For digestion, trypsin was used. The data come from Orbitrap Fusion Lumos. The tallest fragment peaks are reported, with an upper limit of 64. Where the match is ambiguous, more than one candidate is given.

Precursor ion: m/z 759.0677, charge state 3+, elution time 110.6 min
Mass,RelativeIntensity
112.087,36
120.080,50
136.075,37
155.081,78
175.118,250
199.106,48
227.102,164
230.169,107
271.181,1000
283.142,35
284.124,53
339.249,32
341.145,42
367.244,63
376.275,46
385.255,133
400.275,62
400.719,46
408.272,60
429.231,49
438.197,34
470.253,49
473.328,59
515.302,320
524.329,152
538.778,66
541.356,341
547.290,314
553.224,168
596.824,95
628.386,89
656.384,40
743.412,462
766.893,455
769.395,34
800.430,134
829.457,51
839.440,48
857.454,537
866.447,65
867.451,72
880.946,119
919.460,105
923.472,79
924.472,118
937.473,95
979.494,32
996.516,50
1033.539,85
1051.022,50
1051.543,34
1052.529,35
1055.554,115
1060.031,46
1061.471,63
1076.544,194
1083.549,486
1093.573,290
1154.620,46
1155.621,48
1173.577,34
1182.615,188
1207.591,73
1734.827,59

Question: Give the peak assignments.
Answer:
m/z 175.118: y1
m/z 541.356: y4
m/z 271.181: y4^2
m/z 656.384: y5
m/z 470.253: y8^2
m/z 996.516: y9
m/z 1093.573: y10
m/z 547.290: y10^2
m/z 596.824: y11^2
m/z 766.893: y15^2
m/z 880.946: y17^2
m/z 400.275: b2
m/z 515.302: b3
m/z 628.386: b4
m/z 743.412: b5
m/z 800.430: b6
m/z 857.454: b7
m/z 1083.549: b9
m/z 1182.615: b10
m/z 1734.827: b16
m/z 524.329: y4-NH3
m/z 979.494: y9-NH3
m/z 1076.544: y10-NH3
m/z 538.778: y10-NH3^2
m/z 839.440: b7-H2O
m/z 937.473: b8-NH3
m/z 829.457: a7
m/z 1055.554: a9
m/z 1154.620: a10
m/z 155.081: internal-GP
m/z 199.106: internal-PE-CO
m/z 227.102: internal-PE
m/z 284.124: internal-GPE
m/z 341.145: internal-GGPE
m/z 367.244: internal-PLR
m/z 438.197: internal-PGGPE
m/z 553.224: internal-PGGPED
m/z 112.087: imm R-NH3
m/z 230.169: cleaved tag
m/z 1155.621: a10 isotope

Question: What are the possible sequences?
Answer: (+229.16)-GLDLN(+0.98)GGPEVPGGPEDPLRR (secure)

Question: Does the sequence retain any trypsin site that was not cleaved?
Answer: 1 missed: after R19.

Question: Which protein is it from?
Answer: Anion exchange protein (SLC4A1, A0ABI7ZBZ1), residues 403 to 422.

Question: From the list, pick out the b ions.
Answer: b2, b3, b4, b5, b6, b7, b9, b10 and b16.